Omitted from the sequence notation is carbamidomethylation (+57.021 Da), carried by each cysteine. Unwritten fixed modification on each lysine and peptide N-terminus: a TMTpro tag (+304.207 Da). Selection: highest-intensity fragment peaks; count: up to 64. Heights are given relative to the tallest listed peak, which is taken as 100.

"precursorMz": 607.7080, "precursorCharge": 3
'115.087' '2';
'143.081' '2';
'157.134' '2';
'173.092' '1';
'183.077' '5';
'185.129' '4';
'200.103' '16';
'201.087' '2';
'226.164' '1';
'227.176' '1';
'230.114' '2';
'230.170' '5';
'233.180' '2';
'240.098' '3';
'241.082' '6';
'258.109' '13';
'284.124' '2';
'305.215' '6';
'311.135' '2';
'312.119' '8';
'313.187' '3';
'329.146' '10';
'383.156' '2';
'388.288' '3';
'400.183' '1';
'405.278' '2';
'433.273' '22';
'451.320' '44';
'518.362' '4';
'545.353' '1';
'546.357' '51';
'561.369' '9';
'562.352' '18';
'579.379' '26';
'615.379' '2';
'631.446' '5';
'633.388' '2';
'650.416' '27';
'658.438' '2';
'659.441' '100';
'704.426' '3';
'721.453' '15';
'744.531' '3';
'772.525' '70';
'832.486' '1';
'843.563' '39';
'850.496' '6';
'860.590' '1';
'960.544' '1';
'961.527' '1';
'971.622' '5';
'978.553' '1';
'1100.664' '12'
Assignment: QILLAQEAAQK, probability 99%
PTMs: only the fixed ones | Elemental formula: C69[13C]14H143N17[15N]4O23 | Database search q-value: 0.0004 | Measured neutral mass: 1820.102 Da
Marked peaks: y1 = 451.32, y1^2 = 226.16, y2 = 579.38, y3 = 650.42, y4 = 721.45, y5 = 850.50, y6 = 978.55, b1 = 433.27, b2 = 546.36, b3 = 659.44, b4 = 772.53, b5 = 843.56, b6 = 971.62, b7 = 1100.66, y2-H2O = 561.37, y2-NH3 = 562.35, y3-NH3 = 633.39, y4-NH3 = 704.43, y5-H2O = 832.49, y6-H2O = 960.54, y6-NH3 = 961.53, a1 = 405.28, a2 = 518.36, a3 = 631.45, a4 = 744.53, internal AA-CO = 115.09, internal AA = 143.08, internal LA-CO = 157.13, internal EA-CO = 173.09, internal EA-H2O = 183.08, internal LA = 185.13, internal AQ = 200.10, internal EA = 201.09, internal IL = 227.18, internal QE-CO = 230.11, internal QE-H2O = 240.10, internal QE = 258.11, internal AQE-H2O = 311.14, internal LAQ = 313.19, internal AQE = 329.15, internal AQEA = 400.18, tag ion = 305.22

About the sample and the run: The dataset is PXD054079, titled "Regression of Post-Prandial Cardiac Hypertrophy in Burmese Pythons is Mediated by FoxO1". The sample under study is from Python bivittatus. Sample details: material: heart ventricle tissue; mixed: pooled feeding timepoints (TMT multiplex). The digestion used trypsin. The instrument was Q Exactive HF-X. The peak lists were processed by MaxQuant, which moves fragments of known charge to their 1+ m/z.